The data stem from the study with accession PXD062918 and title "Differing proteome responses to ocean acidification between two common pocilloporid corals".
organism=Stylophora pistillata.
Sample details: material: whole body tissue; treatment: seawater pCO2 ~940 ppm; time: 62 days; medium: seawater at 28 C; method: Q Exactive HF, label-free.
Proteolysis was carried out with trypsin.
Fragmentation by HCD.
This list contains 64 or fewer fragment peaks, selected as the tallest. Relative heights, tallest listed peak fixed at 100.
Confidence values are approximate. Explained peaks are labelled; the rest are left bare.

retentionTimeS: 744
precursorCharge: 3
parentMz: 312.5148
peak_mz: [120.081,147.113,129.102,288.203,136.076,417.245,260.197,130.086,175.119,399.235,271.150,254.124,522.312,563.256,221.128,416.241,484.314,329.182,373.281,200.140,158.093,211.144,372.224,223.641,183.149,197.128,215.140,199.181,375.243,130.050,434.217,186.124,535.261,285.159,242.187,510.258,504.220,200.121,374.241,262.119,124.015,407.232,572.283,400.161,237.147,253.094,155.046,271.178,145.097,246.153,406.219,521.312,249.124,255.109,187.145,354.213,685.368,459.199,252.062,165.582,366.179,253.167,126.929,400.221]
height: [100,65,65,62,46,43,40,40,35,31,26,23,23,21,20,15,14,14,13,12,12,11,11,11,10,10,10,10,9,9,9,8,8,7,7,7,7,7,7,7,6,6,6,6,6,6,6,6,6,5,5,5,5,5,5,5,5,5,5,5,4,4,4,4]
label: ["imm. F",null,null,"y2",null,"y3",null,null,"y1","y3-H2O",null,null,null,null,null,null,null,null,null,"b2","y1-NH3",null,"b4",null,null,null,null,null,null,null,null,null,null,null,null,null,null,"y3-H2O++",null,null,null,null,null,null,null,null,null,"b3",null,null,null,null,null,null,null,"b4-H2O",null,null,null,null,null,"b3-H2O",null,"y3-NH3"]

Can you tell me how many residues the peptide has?
Peptide length = 8 residues.

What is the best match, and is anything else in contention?
AKATFELR [99%]

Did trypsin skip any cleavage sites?
The count is 1, after K2.

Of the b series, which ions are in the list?
b2, b3 and b4.

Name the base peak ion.
Peak m/z 120.081 -> imm. F: the immonium ion of phenylalanine.